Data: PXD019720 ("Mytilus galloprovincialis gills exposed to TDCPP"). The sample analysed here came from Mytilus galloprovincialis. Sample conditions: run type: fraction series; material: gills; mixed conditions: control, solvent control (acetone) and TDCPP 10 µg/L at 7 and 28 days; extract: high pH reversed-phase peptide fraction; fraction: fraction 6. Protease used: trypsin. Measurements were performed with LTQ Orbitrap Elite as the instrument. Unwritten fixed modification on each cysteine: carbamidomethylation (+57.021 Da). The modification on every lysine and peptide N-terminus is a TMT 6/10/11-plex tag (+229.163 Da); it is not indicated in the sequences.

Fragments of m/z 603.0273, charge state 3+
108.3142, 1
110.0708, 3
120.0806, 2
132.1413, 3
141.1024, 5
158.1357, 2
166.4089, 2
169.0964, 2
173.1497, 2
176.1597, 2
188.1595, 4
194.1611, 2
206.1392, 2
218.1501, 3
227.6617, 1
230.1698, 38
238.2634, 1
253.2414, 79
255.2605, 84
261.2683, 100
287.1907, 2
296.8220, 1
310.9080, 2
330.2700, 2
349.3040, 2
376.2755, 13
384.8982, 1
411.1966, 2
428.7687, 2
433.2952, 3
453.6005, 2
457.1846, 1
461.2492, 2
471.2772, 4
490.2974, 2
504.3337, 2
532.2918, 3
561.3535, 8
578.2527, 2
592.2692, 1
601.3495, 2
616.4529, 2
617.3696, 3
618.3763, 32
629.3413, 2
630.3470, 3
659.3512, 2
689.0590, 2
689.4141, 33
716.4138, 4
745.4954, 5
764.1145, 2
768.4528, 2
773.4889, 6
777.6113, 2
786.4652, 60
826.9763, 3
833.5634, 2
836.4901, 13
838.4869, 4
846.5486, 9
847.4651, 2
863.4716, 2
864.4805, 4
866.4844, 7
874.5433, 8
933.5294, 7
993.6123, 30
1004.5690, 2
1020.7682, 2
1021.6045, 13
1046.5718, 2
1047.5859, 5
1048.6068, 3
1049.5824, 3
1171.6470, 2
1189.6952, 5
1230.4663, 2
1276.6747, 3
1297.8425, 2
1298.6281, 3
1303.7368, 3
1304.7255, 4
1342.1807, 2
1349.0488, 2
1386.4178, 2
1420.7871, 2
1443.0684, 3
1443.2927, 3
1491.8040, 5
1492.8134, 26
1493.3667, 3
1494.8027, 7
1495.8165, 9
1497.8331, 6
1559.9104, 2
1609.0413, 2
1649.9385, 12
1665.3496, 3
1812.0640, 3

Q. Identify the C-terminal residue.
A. K = lysine.

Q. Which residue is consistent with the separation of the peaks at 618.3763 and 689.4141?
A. The observed gap, 71.0378, agrees with the residue mass of alanine (A), 71.0371.

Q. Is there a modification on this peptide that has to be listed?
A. Negative.

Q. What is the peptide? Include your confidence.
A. GKETFPAGGQK
Certainty: 99%

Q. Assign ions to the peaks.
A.
immonium F: 120.0806
cleaved tag: 230.1698
b1: 287.1907
y1: 376.2755
int PAGGQ: 411.1966
b4-H2O++: 428.7687
y2: 504.3337
y3: 561.3535
y4-NH3: 601.3495
a2: 616.4529
y4: 618.3763
y5: 689.4141
a3: 745.4954
b3: 773.4889
y6: 786.4652
a4: 846.5486
b4: 874.5433
y7: 933.5294
a5: 993.6123
b5-NH3: 1004.5690
b5: 1021.6045
b7: 1189.6952
b9: 1303.7368